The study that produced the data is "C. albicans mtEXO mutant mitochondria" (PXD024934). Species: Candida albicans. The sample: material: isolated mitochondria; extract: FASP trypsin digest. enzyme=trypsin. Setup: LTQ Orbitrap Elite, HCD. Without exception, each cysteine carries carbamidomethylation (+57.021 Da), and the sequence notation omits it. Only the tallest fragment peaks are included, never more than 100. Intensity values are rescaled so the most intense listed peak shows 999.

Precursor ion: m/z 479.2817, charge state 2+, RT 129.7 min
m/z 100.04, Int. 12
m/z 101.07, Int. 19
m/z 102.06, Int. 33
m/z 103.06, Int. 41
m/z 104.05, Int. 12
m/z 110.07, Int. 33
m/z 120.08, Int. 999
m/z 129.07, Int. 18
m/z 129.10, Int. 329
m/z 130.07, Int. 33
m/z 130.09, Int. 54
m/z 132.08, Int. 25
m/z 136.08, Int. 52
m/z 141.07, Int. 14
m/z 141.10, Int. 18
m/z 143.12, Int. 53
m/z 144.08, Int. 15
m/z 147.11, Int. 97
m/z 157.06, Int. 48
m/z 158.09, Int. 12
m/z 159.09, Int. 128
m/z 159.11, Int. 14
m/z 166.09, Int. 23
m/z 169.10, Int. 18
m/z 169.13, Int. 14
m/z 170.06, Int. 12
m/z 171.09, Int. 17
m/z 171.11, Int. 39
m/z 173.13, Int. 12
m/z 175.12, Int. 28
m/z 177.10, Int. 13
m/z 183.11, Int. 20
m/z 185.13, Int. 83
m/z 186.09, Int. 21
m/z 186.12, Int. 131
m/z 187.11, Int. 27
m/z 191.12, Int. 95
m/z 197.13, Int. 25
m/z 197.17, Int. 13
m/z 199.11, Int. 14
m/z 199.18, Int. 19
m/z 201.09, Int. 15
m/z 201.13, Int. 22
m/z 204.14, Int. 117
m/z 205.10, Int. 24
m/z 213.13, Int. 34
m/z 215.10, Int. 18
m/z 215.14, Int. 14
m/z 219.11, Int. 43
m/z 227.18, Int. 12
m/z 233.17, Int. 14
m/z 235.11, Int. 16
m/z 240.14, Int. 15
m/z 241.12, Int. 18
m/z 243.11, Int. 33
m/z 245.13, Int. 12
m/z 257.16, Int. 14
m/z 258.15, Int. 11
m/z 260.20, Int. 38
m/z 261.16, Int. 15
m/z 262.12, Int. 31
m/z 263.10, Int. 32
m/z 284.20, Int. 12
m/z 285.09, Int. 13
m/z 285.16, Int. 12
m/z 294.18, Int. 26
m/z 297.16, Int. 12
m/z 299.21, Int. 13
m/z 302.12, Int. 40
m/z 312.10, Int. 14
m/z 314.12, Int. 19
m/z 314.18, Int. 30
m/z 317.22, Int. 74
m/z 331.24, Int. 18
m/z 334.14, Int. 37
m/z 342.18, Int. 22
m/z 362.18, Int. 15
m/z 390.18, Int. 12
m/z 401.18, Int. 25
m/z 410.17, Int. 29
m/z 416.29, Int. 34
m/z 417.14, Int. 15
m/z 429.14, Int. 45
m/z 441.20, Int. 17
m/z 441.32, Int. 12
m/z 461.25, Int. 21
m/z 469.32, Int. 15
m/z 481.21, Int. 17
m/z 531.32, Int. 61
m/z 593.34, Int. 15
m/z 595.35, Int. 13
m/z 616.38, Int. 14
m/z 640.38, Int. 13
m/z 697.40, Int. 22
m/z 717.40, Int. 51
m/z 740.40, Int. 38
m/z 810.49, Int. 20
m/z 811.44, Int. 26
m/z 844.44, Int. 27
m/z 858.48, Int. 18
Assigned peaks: 147.11 y1; 260.20 y2; 616.38 y6; 171.11 b2; 285.16 b4; 342.18 b5; 811.44 b10; 129.10 y1-H2O; 130.09 y1-NH3; 143.12 a2; 257.16 a4; 314.18 a5
Likeliest peptide: LGGGGGNGKIK
Posterior probability: 0.90
Molecular formula: C40H72N14O13 | Theoretical neutral mass: 956.5403 Da | Mass error: +8.9 ppm | Bonds covered: 5 of 10 | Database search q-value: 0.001 | Organism: Candida albicans | Measured neutral mass: 956.549 Da